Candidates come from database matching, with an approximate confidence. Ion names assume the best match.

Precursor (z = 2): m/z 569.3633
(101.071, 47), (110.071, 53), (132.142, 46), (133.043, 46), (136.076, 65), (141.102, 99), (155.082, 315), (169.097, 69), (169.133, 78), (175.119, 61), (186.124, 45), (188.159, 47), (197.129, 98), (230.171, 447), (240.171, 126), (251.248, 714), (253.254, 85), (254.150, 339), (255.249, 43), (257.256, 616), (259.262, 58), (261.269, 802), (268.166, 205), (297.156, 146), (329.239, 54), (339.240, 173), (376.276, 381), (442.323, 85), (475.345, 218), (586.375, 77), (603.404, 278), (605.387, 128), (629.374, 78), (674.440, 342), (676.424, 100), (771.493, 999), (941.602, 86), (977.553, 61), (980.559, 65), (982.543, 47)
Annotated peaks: y1+ +K(tmt) = 376.276, y2+ +V = 475.345, y3+ +Q = 603.404, y4+ +A = 674.440, y5+ +P = 771.493, y7+ +GL = 941.602, b2+ +VP = 197.129, b3+ +G = 254.150, y3-NH3+ = 586.375, a2+ = 169.133, int PGL = 268.166, int PAQ = 297.156, Q immonium = 101.071, cleaved tag = 230.171
Rank 1: VPGLPAQVK(tmt)
Posterior probability: 99%
Modified residues: a TMT 6/10/11-plex tag on K9
Chemical formula: C50[13C]4H93N12[15N]O13
Share of listed intensity explained: 48%
Backbone bonds with an ion: 7 of 8
Measured neutral mass: 1136.712 Da

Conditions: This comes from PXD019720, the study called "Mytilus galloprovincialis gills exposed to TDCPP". The sample was prepared from Mytilus galloprovincialis. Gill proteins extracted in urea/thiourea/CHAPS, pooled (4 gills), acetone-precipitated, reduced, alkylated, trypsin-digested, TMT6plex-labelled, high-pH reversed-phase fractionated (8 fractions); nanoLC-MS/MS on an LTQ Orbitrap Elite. Sample details: run type: fraction series; material: gills; mixed conditions: control, solvent control (acetone) and TDCPP 10 µg/L at 7 and 28 days; extract: high pH reversed-phase peptide fraction; fraction: fraction 5. Enzyme used for proteolysis: trypsin. Run on LTQ Orbitrap Elite.